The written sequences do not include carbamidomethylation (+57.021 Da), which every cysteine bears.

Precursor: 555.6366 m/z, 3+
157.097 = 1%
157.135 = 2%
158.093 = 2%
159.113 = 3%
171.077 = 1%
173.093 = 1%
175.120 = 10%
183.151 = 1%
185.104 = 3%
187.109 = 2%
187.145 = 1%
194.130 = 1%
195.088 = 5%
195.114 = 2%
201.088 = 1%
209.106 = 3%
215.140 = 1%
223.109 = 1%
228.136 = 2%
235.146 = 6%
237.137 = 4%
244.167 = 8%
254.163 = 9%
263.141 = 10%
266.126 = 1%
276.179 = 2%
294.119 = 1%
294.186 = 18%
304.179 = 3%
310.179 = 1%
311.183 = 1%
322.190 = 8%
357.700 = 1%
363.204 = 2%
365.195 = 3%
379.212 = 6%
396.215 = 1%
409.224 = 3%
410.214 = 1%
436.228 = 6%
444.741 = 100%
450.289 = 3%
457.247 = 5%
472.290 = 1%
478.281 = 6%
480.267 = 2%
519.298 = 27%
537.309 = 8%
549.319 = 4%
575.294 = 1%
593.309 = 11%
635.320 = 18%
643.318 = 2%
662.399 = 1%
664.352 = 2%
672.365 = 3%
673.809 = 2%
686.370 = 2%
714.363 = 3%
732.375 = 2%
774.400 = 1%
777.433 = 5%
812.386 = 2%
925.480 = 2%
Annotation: 157.097: int GV; 157.135: a(2); 158.093: y(1)-NH3; 175.120: y(1); 195.088: int HG; 209.106: int AH; 228.136: int GVA; 254.163: int PR; 266.126: int AHG; 304.179: b(3)-H2O; 322.190: b(3); 365.195: int AHGV; 379.212: b(4); 396.215: y(6)(2+); 409.224: y(3); 436.228: y(7)-NH3(2+); 444.741: y(7)(2+); 450.289: a(5); 478.281: b(5); 549.319: b(6); 635.320: y(5); 662.399: b(7); 672.365: y(12)(2+); 714.363: int PRPEYA; 732.375: y(13)-NH3(2+); 774.400: y(6)-NH3; 777.433: b(8)
Leading candidate: LAHGVALDPRPEYAR
Confidence: near certain
Modified residues: none | Calculated mass: 1663.8794 Da | Precursor error: +5.1 ppm | Matched intensity: 60% | Backbone bonds with an ion: 10 of 14 | Measured neutral mass: 1663.888 Da

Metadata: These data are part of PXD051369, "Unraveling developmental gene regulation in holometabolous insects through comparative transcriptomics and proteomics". The sample analysed here came from Bombyx mori. Recorded for this sample: material: whole animal; time: egg, freshly laid (white); stage: egg. Digest: trypsin. MS instrument: Orbitrap Exploris 480 | fragmentation: HCD.